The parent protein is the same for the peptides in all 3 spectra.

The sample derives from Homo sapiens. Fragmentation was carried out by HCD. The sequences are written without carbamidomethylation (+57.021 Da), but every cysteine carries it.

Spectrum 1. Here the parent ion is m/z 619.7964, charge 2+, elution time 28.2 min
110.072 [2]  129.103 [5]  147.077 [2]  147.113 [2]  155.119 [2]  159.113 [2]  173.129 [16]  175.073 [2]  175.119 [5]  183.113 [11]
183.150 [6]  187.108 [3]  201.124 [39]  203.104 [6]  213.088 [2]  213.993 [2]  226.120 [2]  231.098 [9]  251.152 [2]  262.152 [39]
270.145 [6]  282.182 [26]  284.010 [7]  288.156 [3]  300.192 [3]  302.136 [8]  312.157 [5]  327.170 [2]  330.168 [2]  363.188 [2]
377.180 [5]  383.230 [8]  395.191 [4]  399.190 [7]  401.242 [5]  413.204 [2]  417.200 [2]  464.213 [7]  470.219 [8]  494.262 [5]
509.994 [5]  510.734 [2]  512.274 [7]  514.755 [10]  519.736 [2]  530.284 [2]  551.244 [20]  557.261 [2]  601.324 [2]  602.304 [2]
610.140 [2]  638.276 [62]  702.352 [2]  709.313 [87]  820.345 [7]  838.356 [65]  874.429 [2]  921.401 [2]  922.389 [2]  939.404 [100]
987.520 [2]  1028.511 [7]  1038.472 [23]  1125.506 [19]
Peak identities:
  147.077 int SS-CO
  159.113 int SV-CO
  173.129 a2
  175.073 int SS
  175.119 y1
  183.113 b2-H2O
  187.108 int SV
  201.124 b2
  203.104 int TE-CO
  213.088 int TE-H2O
  231.098 int TE
  262.152 y2
  270.145 int SVT-H2O
  282.182 b3-H2O
  288.156 int SVT
  300.192 b3
  302.136 int TEA
  312.157 int VTE-H2O
  330.168 int VTE
  377.180 y3
  383.230 b4-H2O
  401.242 b4
  417.200 int SVTE
  464.213 y4
  510.734 y10-H2O^2
  512.274 b5-H2O
  519.736 y10^2
  530.284 b5
  551.244 y5
  601.324 b6
  638.276 y6
  709.313 y7
  820.345 y8-H2O
  838.356 y8
  921.401 y9-H2O
  939.404 y9
  1038.472 y10
  1125.506 y11
First choice: LSVTEASSSDSR
Reliability: 0.99

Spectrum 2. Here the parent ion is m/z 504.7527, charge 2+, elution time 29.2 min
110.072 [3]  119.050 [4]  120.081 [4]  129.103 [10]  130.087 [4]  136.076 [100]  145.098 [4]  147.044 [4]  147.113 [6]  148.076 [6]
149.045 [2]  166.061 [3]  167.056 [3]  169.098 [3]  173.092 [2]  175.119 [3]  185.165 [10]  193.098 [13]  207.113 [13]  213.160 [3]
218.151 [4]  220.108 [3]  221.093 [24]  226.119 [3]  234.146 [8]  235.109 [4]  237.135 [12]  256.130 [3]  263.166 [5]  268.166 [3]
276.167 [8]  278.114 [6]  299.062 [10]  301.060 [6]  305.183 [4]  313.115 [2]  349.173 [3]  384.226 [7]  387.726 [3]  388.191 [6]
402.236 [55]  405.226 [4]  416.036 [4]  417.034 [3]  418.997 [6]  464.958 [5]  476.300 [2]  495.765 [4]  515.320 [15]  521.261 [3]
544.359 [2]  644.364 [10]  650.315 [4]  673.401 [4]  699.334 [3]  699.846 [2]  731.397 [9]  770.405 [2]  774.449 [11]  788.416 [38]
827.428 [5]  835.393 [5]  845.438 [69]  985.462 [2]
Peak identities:
  129.103 y1-H2O
  130.087 y1-NH3
  136.076 immonium Y
  147.113 y1
  193.098 a2
  218.151 y2
  221.093 b2
  256.130 int PSA
  278.114 b3
  305.183 y3
  384.226 y4-H2O
  402.236 y4
  515.320 y5
  644.364 y6
  731.397 y7
  770.405 y8-H2O
  788.416 y8
  827.428 y9-H2O
  845.438 y9
First choice: YGGSELPSAK
Reliability: 0.99

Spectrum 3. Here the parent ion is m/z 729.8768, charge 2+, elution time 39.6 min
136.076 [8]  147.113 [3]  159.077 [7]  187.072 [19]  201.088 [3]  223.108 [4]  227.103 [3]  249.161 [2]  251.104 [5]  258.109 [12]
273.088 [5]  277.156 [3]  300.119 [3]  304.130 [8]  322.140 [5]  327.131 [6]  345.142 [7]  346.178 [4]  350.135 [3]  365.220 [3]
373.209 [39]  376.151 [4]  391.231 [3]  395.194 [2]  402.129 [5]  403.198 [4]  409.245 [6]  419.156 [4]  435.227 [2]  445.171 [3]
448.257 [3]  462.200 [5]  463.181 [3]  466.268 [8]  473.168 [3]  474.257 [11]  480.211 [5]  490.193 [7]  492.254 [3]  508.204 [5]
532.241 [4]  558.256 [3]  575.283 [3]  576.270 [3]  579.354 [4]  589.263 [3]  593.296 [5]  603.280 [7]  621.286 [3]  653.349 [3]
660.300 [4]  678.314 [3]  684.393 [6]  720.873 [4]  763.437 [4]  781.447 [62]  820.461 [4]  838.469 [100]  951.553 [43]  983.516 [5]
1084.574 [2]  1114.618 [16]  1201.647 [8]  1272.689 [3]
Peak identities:
  136.076 immonium Y
  147.113 y1
  159.077 a2
  187.072 b2
  201.088 int EA
  223.108 int SY-CO
  227.103 int PE
  249.161 int YL-CO
  251.104 int SY
  258.109 b3
  277.156 int YL
  304.130 int ASY-H2O
  322.140 int ASY
  327.131 b4-H2O
  345.142 b4
  365.220 int LGPP
  373.209 y3
  391.231 y7^2
  409.245 int PPLT
  435.227 int ASYL
  474.257 y4
  480.211 a5
  490.193 b5-H2O
  508.204 b5
  593.296 a6
  603.280 b6-H2O
  621.286 b6
  660.300 b7-H2O
  678.314 b7
  684.393 y6
  720.873 precursor-H2O^2
  763.437 y7-H2O
  781.447 y7
  820.461 y8-H2O
  838.469 y8
  951.553 y9
  1114.618 y10
  1201.647 y11
  1272.689 y12
First choice: GEASYLGPPLTPEK
Reliability: 0.99

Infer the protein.
Zinc finger and BTB domain-containing protein 46 (ZBTB46, Q86UZ6).

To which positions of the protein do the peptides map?
YGGSELPSAK (238-247), LSVTEASSSDSR (316-327), GEASYLGPPLTPEK (344-357).

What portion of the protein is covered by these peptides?
That is 36 of 589 residues, so 6%.